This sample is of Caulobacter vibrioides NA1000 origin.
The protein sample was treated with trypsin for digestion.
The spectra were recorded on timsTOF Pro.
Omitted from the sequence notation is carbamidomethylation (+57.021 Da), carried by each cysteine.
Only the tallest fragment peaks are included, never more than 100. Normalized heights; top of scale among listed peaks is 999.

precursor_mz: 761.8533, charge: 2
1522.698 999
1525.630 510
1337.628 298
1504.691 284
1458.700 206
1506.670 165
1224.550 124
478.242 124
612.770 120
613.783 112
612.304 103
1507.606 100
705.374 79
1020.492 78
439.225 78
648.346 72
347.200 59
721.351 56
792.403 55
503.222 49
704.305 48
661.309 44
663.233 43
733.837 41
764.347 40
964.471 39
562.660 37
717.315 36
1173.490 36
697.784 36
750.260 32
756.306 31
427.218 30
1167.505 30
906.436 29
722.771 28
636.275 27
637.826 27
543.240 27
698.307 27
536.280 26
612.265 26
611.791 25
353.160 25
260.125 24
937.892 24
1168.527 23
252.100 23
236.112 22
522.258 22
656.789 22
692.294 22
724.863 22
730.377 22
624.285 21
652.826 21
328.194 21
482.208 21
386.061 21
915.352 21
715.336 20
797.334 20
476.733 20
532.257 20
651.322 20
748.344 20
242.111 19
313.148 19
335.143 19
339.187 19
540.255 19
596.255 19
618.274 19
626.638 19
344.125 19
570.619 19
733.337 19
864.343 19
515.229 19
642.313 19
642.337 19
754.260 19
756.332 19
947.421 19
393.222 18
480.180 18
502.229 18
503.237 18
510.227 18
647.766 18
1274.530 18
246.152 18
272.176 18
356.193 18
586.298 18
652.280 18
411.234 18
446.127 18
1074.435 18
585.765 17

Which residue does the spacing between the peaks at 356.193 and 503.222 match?
Subtraction gives 147.029, which matches the residue mass of methionine (M) with oxidation (147.035).

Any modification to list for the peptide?
Yes. To be listed: oxidation on M6.

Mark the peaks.
246.15 (y2 +AR) | 347.20 (y3 +T) | 478.24 (y4 +M) | 648.35 (y6 +GL) | 705.37 (y7 +G) | 792.40 (y8 +S) | 906.44 (y9 +N) | 1020.49 (y11 +GG) | 1167.51 (y12 +M[Oxidation]) | 1224.55 (y13 +G) | 612.77 (y13^2) | 1337.63 (y14 +L) | 733.34 (y16^2 +GA) | 356.19 (b5) | 503.22 (b6 +M[Oxidation]) | 502.23 (y11-NH3^2) | 439.23 (b6-CH4SO) | 915.35 (b12-NH3) | 328.19 (a5) | 1522.70 (precursor)

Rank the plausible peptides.
GGALGM[Oxidation]GGNSGGLMTAR
Confidence: near certain